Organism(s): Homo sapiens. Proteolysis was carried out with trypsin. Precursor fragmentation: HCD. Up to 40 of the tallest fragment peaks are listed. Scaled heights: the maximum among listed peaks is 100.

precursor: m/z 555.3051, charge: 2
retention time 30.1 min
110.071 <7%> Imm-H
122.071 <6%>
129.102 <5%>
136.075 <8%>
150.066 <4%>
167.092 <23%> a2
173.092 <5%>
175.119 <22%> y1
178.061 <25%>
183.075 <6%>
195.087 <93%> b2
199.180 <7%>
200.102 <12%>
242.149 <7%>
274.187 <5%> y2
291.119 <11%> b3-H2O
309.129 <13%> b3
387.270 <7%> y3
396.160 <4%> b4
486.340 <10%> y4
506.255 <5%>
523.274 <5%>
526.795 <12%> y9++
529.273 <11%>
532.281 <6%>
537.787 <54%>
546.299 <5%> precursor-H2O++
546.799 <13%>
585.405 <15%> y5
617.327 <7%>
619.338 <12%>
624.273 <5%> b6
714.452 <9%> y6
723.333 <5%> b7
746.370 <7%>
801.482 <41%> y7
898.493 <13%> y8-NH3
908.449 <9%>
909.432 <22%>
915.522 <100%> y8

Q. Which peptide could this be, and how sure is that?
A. {"GHNSEVVLVR": "99%"}

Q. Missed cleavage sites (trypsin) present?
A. Missed sites: 0.